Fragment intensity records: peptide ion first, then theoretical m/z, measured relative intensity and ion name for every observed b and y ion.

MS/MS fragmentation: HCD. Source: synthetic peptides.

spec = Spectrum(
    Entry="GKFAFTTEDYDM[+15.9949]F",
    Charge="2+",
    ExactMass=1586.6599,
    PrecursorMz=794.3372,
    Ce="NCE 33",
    ms2=[(313.122, 100, "y2"), (186.124, 82, "b2"), (1275.553, 74, "b11"), (404.229, 68, "b4"), (551.298, 67, "b5"), (333.192, 43, "b3"), (997.463, 40, "b9"), (652.345, 38, "b6"), (428.149, 35, "y3"), (166.086, 34, "y1"), (882.436, 17, "b8"), (753.393, 11, "b7"), (1160.526, 10, "b10"), (591.212, 8, "y4"), (706.239, 7, "y5"), (1422.588, 6, "b12"), (499.235, 5, "b9^2")]
)

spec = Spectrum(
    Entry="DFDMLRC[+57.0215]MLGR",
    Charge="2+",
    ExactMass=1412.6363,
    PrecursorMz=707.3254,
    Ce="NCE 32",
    ms2=[(649.812, 100, "y10^2"), (518.764, 85, "y8^2"), (378.130, 20, "b3"), (175.119, 18, "y1"), (636.296, 14, "y5"), (263.103, 9, "b2"), (232.140, 8, "y2"), (1239.532, 8, "b10"), (576.278, 6, "y9^2"), (1069.426, 6, "b8"), (1182.510, 6, "b9"), (345.224, 4, "y3"), (778.355, 4, "b6"), (453.244, 3, "y7^2"), (476.265, 3, "y4"), (509.170, 3, "b4"), (938.386, 3, "b7"), (469.697, 2, "b7^2")]
)

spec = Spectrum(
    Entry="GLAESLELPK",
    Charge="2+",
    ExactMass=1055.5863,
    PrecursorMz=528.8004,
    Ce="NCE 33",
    ms2=[(886.488, 100, "y8"), (171.113, 80, "b2"), (686.408, 77, "y6"), (244.166, 75, "y2"), (815.451, 52, "y7"), (242.150, 26, "b3"), (357.250, 22, "y3"), (599.376, 15, "y5"), (486.292, 13, "y4"), (147.113, 6, "y1"), (371.193, 3, "b4"), (443.748, 2, "y8^2"), (458.225, 2, "b5"), (700.351, 1, "b7")]
)